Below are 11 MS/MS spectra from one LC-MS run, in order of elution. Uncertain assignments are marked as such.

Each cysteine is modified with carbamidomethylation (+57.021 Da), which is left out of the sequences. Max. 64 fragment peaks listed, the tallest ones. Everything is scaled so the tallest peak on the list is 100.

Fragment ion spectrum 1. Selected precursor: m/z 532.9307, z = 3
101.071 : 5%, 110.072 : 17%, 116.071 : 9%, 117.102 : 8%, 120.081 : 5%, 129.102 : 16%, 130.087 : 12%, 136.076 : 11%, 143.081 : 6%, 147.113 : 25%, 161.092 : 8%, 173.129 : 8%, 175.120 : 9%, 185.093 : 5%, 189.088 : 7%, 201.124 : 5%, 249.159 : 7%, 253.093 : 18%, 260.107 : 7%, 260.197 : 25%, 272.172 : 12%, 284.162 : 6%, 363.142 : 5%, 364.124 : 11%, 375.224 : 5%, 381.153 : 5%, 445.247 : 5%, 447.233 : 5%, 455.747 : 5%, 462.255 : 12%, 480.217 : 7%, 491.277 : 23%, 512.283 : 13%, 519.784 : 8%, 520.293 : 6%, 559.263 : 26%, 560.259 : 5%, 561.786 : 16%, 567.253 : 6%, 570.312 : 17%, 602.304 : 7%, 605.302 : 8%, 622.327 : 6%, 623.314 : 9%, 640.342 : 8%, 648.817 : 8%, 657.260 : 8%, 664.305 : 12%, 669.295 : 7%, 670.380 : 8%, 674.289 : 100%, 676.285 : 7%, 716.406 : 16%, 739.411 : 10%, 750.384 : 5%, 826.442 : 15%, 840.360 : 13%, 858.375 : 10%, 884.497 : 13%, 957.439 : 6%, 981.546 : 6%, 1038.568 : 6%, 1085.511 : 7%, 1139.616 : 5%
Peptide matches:
1. RTWDDPSVQHDIK	0.99
Molecular formula: C69H105N21O23; Calculated monoisotopic mass: 1595.7692 Da; Matched intensity: 57%; Bonds covered: 9 of 12; Protein: Uncharacterized protein (DPMN_156142, A0A9D4FP92); Location: 162-174; Specificity: one end was not made by the enzyme
Fragment annotation:
b5 674.289
b4 559.263
y2 260.197
y1 147.113
internal HD 253.093
imm(H) 110.072
y1-H2O 129.102
y7 826.442
y4 512.283
b7-H2O 840.360
y1-NH3 130.087
internal PSVQHD 664.305
y8^2 462.255
b7 858.375
y6 739.411
y5-NH3 623.314
b5-NH3 657.260
y5 640.342
b9 1085.511
internal VQHD 480.217
b11^2 669.295
y5-H2O 622.327
internal PSV 284.162
b8 957.439
imm(Q) 101.071
y3 375.224
internal PS 185.093
internal QHD 381.153

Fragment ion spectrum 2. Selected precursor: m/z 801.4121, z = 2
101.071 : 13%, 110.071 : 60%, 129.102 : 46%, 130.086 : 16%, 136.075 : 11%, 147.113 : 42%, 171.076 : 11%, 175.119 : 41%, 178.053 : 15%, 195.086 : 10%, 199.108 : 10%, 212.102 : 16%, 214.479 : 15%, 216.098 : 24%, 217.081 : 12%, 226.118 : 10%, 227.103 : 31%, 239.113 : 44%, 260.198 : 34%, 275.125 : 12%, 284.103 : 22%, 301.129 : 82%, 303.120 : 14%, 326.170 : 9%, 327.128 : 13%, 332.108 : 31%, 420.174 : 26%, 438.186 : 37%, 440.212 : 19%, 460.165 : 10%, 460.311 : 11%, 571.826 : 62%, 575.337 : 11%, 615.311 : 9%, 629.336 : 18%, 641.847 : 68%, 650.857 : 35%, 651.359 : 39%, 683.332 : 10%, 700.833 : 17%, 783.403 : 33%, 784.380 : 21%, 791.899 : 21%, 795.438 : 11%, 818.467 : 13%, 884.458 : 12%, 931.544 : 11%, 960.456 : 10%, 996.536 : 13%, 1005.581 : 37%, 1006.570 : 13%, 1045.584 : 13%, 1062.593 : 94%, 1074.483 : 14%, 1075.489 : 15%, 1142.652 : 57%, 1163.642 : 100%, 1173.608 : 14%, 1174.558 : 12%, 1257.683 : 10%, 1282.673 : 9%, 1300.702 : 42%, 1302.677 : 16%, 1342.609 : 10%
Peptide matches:
1. GASEDPNLDKDTVIK	0.90
Molecular formula: C67H112N18O27; Calculated monoisotopic mass: 1600.7944 Da; Matched intensity: 29%; Bonds covered: 10 of 14; Protein: 2-oxoisovalerate dehydrogenase subunit alpha (DPMN_093686, A0A9D4R254); Location: 87-101; Specificity: one end was not made by the enzyme
Fragment annotation:
y10^2 571.826
y10 1142.652
y1-H2O 129.102
y1 147.113
y2 260.198
internal SED 332.108
b3 216.098
internal DPNL 440.212
y11^2 629.336
y1-NH3 130.086
b4-H2O 327.128
y9 1045.584
a2 101.071
y7 818.467
y8 931.544
y4 460.311
y5 575.337
y11 1257.683
internal PNLDKD 683.332
b13 1342.609
b5 460.165

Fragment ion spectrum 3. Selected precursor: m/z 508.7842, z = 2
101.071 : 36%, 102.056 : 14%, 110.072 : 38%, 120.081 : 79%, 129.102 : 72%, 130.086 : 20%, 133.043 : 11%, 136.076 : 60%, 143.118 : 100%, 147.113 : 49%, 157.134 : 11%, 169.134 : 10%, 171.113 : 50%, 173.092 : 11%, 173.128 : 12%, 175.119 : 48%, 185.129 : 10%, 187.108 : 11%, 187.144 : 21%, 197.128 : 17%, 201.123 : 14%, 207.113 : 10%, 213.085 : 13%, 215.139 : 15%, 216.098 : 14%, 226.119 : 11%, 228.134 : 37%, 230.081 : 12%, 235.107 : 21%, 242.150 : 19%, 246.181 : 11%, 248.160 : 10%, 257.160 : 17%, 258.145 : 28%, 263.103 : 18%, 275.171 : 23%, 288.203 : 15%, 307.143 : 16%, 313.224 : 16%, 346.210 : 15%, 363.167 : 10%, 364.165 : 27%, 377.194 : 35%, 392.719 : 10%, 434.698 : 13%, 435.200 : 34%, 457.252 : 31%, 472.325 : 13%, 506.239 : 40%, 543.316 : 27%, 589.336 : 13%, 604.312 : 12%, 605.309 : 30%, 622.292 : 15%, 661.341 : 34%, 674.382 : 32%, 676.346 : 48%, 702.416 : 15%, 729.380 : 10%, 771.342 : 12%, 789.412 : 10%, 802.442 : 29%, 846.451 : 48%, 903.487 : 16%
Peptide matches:
1. AVGLAVAAGCK	0.99
Molecular formula: C43H77N13O13S; Calculated monoisotopic mass: 1015.5485 Da; Matched intensity: 38%; Bonds covered: 9 of 10; Protein: S-(hydroxymethyl)glutathione dehydrogenase (DPMN_032745, A0A9D4M778); Location: 204-214; Specificity: one end was not made by the enzyme
Fragment annotation:
a2 143.118
y1-H2O 129.102
b2 171.113
y1 147.113
y7 676.346
y9 846.451
y5 506.239
b3 228.134
y4 435.200
y6 605.309
y3 364.165
y1-NH3 130.086
internal GLA 242.150
y2 307.143
imm(C(cam)) 133.043

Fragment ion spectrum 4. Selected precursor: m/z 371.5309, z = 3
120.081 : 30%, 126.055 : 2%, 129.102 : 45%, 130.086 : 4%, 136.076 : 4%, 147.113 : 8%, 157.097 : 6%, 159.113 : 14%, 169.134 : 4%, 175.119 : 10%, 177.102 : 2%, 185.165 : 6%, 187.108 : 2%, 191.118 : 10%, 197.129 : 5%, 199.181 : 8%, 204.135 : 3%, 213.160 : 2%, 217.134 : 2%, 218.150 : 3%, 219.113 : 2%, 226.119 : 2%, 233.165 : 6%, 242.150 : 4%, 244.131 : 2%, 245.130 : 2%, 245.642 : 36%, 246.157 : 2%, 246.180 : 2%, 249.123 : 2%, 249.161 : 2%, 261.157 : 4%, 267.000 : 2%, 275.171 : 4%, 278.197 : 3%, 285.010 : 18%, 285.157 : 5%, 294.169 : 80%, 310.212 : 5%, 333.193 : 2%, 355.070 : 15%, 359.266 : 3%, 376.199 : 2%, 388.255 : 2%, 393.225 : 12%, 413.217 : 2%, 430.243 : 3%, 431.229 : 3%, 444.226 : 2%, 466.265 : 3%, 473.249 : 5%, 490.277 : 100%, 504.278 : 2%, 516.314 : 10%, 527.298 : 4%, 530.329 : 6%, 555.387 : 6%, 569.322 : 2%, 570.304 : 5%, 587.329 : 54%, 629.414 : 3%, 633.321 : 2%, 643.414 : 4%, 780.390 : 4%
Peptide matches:
1. AFIFEDKNK with an M+1 precursor	0.80
Fragment annotation:
y1-H2O 129.102
imm(F) 120.081
a2 191.118
y1 147.113
y6 780.390
y1-NH3 130.086
y2 261.157
y5 633.321
y2-NH3 244.131
y4 504.278
b2 219.113

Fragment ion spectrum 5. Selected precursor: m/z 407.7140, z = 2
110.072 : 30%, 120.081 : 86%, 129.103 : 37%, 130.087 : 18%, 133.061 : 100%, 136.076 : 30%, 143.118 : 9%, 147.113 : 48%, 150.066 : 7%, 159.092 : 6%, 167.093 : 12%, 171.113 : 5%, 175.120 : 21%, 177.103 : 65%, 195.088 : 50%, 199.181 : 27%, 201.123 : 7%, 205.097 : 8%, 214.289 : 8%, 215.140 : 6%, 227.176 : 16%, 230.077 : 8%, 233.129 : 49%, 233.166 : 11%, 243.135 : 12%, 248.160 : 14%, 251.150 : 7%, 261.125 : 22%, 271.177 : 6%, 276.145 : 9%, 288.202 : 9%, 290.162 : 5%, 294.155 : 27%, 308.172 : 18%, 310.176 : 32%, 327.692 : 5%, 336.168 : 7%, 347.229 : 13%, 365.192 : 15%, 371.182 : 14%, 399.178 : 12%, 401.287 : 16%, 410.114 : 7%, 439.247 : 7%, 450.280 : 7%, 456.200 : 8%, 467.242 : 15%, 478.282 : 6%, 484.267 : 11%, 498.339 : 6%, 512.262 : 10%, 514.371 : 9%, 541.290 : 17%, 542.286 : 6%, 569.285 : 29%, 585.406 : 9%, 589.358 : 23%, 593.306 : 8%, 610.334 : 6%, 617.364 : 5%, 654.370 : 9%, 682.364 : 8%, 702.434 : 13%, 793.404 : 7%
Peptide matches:
1. GFGHIGIN	0.95
Molecular formula: C37H55N11O10; Calculated monoisotopic mass: 813.4133 Da; Matched intensity: 39%; Bonds covered: 5 of 7; Protein: lactoylglutathione lyase (DPMN_102025, A0A9D4RA83); Location: 119-126; Specificity: one end was not made by the enzyme
Fragment annotation:
y1 133.061
imm(F) 120.081
a2 177.103
imm(H) 110.072
b6 569.285
internal GHI 308.172
a6 541.290
internal GHIG 365.192
a4 371.182
b4 399.178
a5 484.267
b5 512.262
a7 654.370
b7 682.364
b2 205.097
y6-NH3 593.306
y6 610.334

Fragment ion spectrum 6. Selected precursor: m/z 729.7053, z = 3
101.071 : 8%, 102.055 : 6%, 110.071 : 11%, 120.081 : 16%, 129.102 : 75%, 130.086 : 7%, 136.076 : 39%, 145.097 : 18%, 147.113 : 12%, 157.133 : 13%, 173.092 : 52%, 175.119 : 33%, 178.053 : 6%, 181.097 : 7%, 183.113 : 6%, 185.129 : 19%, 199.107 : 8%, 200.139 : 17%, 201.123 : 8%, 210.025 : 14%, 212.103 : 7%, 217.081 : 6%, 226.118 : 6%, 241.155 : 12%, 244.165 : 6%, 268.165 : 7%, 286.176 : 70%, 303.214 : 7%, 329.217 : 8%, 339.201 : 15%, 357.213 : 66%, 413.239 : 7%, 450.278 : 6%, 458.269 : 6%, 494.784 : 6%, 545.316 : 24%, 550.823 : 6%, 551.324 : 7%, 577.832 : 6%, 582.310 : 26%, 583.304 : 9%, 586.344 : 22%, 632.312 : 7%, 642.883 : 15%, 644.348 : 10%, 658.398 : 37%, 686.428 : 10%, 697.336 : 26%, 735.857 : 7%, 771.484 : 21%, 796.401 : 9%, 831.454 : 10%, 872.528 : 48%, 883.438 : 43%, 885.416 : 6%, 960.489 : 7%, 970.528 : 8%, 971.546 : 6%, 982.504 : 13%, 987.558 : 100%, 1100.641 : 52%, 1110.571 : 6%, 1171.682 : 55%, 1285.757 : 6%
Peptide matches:
1. TDPNGRSLKDDDTLGGLNLGK with an M+1 precursor	0.80
2. TDPN[+0.9840]GRSLKDDDTLGGLNLGK	0.10
The extra dalton could be deamidation or an isotope peak.
Protein: very-long-chain enoyl-CoA reductase (DPMN_174952, A0A9D4E6Y3); Location: 48-68
Fragment annotation (best match):
y10 987.558
y1-H2O 129.102
y9 872.528
y7 658.398
y8 771.484
y1 147.113
y10-NH3 970.528
y1-NH3 130.086
b2 217.081

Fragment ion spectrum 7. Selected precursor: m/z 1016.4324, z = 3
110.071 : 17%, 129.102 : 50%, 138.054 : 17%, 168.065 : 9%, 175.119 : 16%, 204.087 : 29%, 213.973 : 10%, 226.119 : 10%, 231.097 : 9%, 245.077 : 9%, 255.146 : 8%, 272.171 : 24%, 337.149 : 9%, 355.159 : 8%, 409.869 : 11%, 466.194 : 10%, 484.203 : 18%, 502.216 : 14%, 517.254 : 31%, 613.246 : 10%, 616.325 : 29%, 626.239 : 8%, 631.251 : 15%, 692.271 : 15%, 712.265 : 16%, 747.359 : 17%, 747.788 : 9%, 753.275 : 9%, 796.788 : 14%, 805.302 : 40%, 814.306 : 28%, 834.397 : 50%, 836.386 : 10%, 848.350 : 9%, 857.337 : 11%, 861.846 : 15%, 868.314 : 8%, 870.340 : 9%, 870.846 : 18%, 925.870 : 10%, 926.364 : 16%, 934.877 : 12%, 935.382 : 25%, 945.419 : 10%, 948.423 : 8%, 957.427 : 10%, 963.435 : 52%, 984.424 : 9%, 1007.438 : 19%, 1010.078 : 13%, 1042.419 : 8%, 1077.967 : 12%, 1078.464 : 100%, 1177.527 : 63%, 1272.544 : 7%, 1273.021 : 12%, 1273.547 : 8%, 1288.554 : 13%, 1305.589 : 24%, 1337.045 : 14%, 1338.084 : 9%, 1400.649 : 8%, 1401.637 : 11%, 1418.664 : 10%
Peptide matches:
1. EDKEEDDQEHGDAELQVDESMVNMPR with an M+2 precursor	0.99
Molecular formula: C121H189N35O53S2; Calculated monoisotopic mass: 3044.2611 Da; Matched intensity: 67%; Bonds covered: 15 of 25; Protein: FERM domain-containing protein (DPMN_055454, A0A9D4CQT9); Location: 467-492
Fragment annotation:
y9 1078.464
y10 1177.527
y8 963.435
y7 834.397
b14-H2O^2 805.302
y4 517.254
y5 616.325
b14^2 814.306
b16^2 isotope 935.382
y2 272.171
y11 1305.589
b15^2 870.846
b4-H2O 484.203
y6 747.359
imm(H) 110.071
b16-NH3^2 926.364
y1 175.119
b5 631.251
b15-H2O^2 861.846
b4 502.216
y23^2 1337.045
prec-NH3^3 1010.078
y11-NH3 1288.554
b16^2 934.877
y12-NH3 1401.637
b5-H2O 613.246
b16-H2O^2 925.870
y12 1418.664
y8-H2O 945.419
b2 245.077
b17^2 984.424
b3-H2O 355.159
y12-H2O 1400.649
y2-NH3 255.146
y22^2 1272.544

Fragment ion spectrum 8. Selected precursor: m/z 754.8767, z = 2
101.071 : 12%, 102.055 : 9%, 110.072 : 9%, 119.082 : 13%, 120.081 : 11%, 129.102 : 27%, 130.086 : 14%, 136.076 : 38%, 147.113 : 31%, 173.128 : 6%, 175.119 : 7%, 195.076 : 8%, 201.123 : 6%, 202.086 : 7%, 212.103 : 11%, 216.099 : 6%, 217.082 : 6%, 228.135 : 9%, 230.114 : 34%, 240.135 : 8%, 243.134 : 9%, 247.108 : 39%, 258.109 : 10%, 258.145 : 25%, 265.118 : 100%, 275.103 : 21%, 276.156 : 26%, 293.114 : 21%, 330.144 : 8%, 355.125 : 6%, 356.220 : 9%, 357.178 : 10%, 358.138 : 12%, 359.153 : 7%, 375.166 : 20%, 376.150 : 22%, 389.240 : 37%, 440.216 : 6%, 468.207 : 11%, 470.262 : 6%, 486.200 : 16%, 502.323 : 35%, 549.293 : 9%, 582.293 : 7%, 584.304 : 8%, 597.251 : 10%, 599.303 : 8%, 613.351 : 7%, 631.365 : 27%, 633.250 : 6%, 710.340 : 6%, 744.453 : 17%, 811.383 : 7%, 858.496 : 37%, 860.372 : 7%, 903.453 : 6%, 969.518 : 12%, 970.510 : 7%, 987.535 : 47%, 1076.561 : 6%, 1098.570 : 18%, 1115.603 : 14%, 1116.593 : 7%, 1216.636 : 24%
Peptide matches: unidentified

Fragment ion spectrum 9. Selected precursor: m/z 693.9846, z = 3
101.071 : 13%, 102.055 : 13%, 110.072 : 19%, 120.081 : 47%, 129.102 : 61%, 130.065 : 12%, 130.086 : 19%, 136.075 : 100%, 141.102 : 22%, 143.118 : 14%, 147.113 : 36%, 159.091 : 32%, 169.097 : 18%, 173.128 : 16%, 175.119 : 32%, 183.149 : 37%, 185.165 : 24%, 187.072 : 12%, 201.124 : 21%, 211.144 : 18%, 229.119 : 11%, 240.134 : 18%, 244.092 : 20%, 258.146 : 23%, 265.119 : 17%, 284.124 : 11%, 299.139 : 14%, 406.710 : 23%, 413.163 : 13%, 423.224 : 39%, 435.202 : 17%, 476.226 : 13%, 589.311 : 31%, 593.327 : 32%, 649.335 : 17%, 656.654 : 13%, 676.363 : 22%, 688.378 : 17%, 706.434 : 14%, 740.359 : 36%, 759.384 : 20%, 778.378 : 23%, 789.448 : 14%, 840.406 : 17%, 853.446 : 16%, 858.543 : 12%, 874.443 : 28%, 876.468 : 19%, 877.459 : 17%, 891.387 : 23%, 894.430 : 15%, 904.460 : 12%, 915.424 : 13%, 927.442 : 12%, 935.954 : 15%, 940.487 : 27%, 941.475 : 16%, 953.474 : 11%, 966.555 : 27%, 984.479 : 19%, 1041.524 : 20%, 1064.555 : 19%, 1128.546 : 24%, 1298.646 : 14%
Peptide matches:
1. YYGGNEYIDQVETLCQK	0.85
Molecular formula: C91H134N22O32S; Calculated monoisotopic mass: 2078.9255 Da; Matched intensity: 24%; Bonds covered: 4 of 16
Fragment annotation:
imm(Y) 136.075
y1-H2O 129.102
y1 147.113
y2-NH3 258.146
y6 778.378
y1-NH3 130.086
y5 649.335
y3 435.202
a2 299.139
imm(E) 102.055
imm(Q) 101.071

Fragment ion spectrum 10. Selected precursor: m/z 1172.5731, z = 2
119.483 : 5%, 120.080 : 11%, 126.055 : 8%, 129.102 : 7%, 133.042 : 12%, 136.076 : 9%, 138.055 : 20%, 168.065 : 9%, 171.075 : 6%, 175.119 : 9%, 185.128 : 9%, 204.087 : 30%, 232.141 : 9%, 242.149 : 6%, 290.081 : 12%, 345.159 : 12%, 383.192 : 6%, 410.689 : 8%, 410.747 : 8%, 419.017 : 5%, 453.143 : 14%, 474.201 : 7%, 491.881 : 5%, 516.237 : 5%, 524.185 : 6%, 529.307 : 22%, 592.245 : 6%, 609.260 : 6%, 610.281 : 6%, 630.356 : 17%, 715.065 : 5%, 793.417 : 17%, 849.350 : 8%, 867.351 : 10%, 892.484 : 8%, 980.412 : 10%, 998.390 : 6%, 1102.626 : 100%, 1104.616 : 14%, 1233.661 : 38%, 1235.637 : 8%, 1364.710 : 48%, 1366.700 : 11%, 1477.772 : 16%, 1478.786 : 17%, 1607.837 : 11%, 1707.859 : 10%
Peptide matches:
1. ALCEYTELMMPIVYTPT[+27.9949]VGK	0.85
Molecular formula: C105H166N22O32S3; Calculated monoisotopic mass: 2343.1201 Da; Matched intensity: 63%; Bonds covered: 12 of 19; Protein: Malic enzyme N-terminal domain-containing protein (DPMN_050876, A0A9D4CID9); Location: 52-71
Fragment annotation:
y10 1102.626
y12 1364.710
y11 1233.661
y5 529.307
y7 793.417
y13 isotope 1478.786
y6 630.356
y13 1477.772
internal CEY 453.143
b3 345.159
imm(C(cam)) 133.042
internal CE 290.081
b7 867.351
y15 1707.859
imm(Y) 136.076
b2 185.128
y8 892.484
b7-H2O 849.350
b4 474.201
y1-H2O 129.102
internal PT[+27.9949]VG 383.192

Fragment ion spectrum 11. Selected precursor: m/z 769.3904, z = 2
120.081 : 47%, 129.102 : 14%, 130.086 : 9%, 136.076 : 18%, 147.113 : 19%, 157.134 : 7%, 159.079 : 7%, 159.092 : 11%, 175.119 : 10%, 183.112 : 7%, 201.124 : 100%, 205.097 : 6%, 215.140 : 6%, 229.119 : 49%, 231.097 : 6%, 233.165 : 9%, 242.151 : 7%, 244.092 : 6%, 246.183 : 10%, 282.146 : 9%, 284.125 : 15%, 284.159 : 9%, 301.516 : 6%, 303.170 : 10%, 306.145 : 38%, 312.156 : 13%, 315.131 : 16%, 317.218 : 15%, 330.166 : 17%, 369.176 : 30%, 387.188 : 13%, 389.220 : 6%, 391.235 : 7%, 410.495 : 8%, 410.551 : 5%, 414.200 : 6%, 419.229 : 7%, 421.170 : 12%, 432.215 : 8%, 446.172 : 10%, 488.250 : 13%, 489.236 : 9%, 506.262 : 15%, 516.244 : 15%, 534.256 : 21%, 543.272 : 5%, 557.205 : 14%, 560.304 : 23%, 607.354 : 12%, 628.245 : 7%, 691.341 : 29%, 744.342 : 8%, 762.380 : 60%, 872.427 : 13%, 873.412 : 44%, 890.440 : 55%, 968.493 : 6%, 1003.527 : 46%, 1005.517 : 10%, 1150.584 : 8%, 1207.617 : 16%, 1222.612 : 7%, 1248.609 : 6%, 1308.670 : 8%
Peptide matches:
1. DLTGFIQAMNEAVK with an M+1 precursor	0.99
Molecular formula: C67H109N17O22S; Calculated monoisotopic mass: 1535.7654 Da; Matched intensity: 75%; Bonds covered: 11 of 13; Protein: Serine/threonine-protein phosphatase 2A activator (DPMN_151366, A0A9D4J6E6); Location: 48-61
Fragment annotation:
a2 201.124
y7 762.380
y8 890.440
b2 229.119
imm(F) 120.081
y9 1003.527
y8-NH3 873.412
internal TGF 306.145
b4-H2O 369.176
y6 691.341
y5 560.304
b5 534.256
y1 147.113
b3 330.166
internal NEA 315.131
y11 1207.617
y3 317.218
b5-H2O 516.244
a5 506.262
y1-H2O 129.102
b4 387.188
y8-H2O 872.427
b3-H2O 312.156
y2 246.183
internal AMNE 446.172
y1-NH3 130.086
y12 1308.670
y10 1150.584
internal IQ 242.151
internal LTGF 419.229
internal NE 244.092
internal FIQ 389.220
internal GF 205.097
internal NEAV 414.200
internal LT 215.140

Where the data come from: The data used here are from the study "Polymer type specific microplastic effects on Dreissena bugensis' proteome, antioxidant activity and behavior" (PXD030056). The sample material stems from Dreissena rostriformis bugensis. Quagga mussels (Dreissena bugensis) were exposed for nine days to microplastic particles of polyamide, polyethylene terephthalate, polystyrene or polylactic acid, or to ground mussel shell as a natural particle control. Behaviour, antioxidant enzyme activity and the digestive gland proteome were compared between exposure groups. Experimental condition: material: digestive gland. Digestion protease: trypsin. The mass spectrometer was Q Exactive HF-X.